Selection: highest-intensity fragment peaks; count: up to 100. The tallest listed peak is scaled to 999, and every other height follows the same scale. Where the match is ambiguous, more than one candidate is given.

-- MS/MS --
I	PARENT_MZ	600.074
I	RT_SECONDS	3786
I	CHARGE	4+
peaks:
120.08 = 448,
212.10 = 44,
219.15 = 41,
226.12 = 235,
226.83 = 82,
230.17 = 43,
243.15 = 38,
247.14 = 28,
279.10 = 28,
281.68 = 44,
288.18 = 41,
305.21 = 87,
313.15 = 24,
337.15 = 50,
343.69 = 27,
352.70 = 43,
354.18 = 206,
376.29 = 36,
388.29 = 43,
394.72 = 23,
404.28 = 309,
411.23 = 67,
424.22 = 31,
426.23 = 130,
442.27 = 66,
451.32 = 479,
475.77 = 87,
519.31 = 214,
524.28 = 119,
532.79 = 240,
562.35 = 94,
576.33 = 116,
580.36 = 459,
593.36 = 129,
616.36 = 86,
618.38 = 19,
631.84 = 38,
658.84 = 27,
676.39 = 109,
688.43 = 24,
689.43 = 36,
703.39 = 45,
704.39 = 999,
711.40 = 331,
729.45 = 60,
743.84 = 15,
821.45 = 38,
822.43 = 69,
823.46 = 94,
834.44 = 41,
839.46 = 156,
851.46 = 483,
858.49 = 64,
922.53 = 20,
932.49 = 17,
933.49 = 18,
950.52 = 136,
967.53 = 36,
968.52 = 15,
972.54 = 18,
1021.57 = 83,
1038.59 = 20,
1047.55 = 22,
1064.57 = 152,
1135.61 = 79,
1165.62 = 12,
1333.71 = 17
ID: [+304.2071]-VDGQFVANPTPQQMEK[+304.2071] (99%)
Calculated mass: 2396.2655 Da
Matched intensity: 83%
Cleavages seen: 15 of 15
Protein: Polyribonucleotide nucleotidyltransferase (pnp, Q6MMS2)
Residues: 154-169
Precursor neutral mass: 2396.267 Da
Labelled peaks: Imm-F = 120.08 | internal NP = 212.10 | internal FV-CO = 219.15 | internal PQ = 226.12 | internal FV = 247.14 | y2-H2O²⁺ = 281.68 | intact tag = 305.21 | internal NPT = 313.15 | internal PQQ = 354.18 | a1 = 376.29 | b1 = 404.28 | y4-H2O²⁺ = 411.23 | internal PTPQ = 424.22 | y1 = 451.32 | b2 = 519.31 | y6-NH3²⁺ = 524.28 | y6²⁺ = 532.79 | y2-H2O = 562.35 | b3 = 576.33 | y2 = 580.36 | y8²⁺ = 631.84 | a4 = 676.39 | b4 = 704.39 | y3 = 711.40 | y4-H2O = 821.45 | y4-NH3 = 822.43 | a5 = 823.46 | b5-NH3 = 834.44 | y4 = 839.46 | b5 = 851.46 | a6 = 922.53 | b6 = 950.52 | y5 = 967.53 | b7 = 1021.57 | y6 = 1064.57 | b8 = 1135.61 | y7 = 1165.62 | b10 = 1333.71

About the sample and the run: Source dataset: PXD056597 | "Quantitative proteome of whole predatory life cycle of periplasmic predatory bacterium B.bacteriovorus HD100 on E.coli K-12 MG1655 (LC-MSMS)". Sample species: Bdellovibrio bacteriovorus HD100. The sample: strain: HD100 and K-12 MG1655; material: cell pellet; genotype: wild type; medium: Ca/HEPES buffer. Protease: trypsin. The instrument in this experiment was Orbitrap Fusion Lumos.